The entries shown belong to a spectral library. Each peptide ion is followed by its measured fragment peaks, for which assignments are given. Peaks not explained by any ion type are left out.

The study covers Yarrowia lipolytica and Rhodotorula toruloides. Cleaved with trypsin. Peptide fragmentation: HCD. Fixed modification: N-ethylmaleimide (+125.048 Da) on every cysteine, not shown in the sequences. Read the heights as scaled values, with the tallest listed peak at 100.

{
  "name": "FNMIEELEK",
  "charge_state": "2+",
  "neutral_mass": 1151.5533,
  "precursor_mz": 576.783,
  "peakList": [[891.449,100.0,"y7"],[647.325,85.4,"y5"],[120.080,79.5,"imm F"],[262.119,78.8,"b2"],[760.409,66.0,"y6"],[1005.491,34.8,"y8"],[245.092,20.8,"b2-NH3"],[393.160,16.1,"b3"],[376.133,15.1,"b3-NH3"],[518.283,14.2,"y4"],[389.240,11.1,"y3"],[629.315,10.5,"y5-H2O"],[234.123,10.0,"a2"],[147.112,7.9,"y1"],[276.155,7.5,"y2"],[372.176,7.3,"internal IEE"],[258.145,6.6,"y2-H2O"],[568.273,5.4,"precursor-NH3++"],[988.470,5.3,"y8-NH3"],[503.220,5.2,"internal MIEE"],[129.102,4.0,"y1-H2O"],[243.134,3.3,"internal IE"],[500.273,3.3,"y4-H2O"],[130.086,3.2,"y1-NH3"],[246.092,3.1,"internal NM"],[446.230,2.9,"y7++"],[567.778,2.9,"precursor-H2O++"],[501.218,2.8,"internal EELE"],[218.096,2.8,"internal NM-CO"],[359.173,2.6,"internal NMI"],[215.139,2.6,"internal IE-CO"],[489.219,2.5,"b4-NH3"],[259.092,2.5,"internal EE"]]
}
Est. probability: 0.99